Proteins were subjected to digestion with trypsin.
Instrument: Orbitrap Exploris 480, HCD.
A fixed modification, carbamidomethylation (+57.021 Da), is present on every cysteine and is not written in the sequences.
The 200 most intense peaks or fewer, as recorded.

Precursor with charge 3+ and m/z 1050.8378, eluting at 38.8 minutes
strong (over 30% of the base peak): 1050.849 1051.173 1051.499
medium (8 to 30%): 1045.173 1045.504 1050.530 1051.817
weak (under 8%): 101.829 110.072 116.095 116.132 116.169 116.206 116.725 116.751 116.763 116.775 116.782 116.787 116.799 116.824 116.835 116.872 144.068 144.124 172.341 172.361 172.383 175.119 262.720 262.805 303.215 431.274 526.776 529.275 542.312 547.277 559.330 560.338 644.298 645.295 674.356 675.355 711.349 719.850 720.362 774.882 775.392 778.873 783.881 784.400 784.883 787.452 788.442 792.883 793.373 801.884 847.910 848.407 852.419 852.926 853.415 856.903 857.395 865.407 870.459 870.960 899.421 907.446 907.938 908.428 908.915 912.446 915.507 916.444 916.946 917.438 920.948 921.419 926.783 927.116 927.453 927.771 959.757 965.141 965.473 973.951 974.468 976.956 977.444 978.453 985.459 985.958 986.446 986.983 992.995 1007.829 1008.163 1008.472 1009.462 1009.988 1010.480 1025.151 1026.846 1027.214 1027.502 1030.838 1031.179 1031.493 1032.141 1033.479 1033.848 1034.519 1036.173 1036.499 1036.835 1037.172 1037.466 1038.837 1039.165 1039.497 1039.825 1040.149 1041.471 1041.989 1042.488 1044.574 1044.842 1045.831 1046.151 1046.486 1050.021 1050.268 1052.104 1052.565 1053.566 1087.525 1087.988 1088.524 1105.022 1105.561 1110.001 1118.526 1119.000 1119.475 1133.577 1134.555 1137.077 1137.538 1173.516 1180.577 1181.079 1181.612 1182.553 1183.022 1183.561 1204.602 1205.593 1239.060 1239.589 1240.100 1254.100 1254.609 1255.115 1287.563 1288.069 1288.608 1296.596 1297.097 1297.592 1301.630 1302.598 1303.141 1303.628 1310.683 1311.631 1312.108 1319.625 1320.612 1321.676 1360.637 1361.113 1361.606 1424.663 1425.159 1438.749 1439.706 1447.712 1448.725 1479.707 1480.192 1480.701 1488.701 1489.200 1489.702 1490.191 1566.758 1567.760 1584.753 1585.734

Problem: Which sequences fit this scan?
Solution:
  EKDRDFSVGVADQHQQEEHQLDQQKR [0.99]

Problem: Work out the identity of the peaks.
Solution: 110.072 is imm H, 175.119 is y1, 303.215 is y2, 431.274 is y3, 526.776 is y8^2, 529.275 is b4, 542.312 is y4-NH3, 559.330 is y4, 560.338 is y4 13C, 644.298 is b5, 674.356 is y5, 675.355 is y5 13C, 711.349 is y11-NH3^2, 719.850 is y11^2, 774.882 is y12-H2O^2, 783.881 is y12^2, 787.452 is y6, 792.883 is b14^2, 847.910 is b15-H2O^2, 848.407 is b15-H2O^2 13C, 852.419 is y13^2, 852.926 is y13^2 13C, 856.903 is b15^2, 907.446 is y14-H2O^2, 907.938 is y14-NH3^2, 915.507 is y7, 916.444 is y14^2, 916.946 is y14^2 13C, 920.948 is b16^2, 926.783 is y23^3, 927.116 is y23^3 13C, 927.453 is y23^3 13C2, 973.951 is y15^2, 976.956 is b17-NH3^2, 985.459 is b17^2, 985.958 is b17^2 13C, 1007.829 is y25^3, 1008.163 is y25^3 13C, 1009.462 is y16^2, 1041.471 is b18-NH3^2, 1044.842 is precursor-H2O^3, 1045.173 is precursor-H2O^3 13C, 1045.504 is precursor-H2O^3 13C2, 1045.831 is precursor-H2O^3 13C3, 1052.565 is y8, 1053.566 is y8 13C, 1087.525 is y18^2, 1110.001 is b19-NH3^2, 1118.526 is b19^2, 1133.577 is b10, 1137.077 is y19^2, 1173.516 is b20-H2O^2, 1180.577 is y20^2, 1181.079 is y20^2 13C, 1181.612 is y9, 1182.553 is b20^2, 1204.602 is b11, 1239.060 is b21^2, 1254.100 is y21^2, 1254.609 is y21^2 13C, 1255.115 is y21^2 13C2, 1287.563 is b22-H2O^2, 1288.069 is b22-H2O^2 13C, 1296.596 is b22^2, 1297.097 is b22^2 13C, 1297.592 is b22^2 13C2, 1301.630 is b12-H2O, 1302.598 is b12-NH3, 1311.631 is y22^2, 1319.625 is b12, 1360.637 is b23^2, 1424.663 is b24^2, 1425.159 is b24^2 13C, 1447.712 is b13, 1448.725 is b13 13C, 1479.707 is b25-H2O^2, 1488.701 is b25^2, 1489.200 is b25^2 13C, 1489.702 is b25^2 13C2, 1490.191 is b25^2 13C3, 1566.758 is y12, 1567.760 is y12 13C, 1584.753 is b14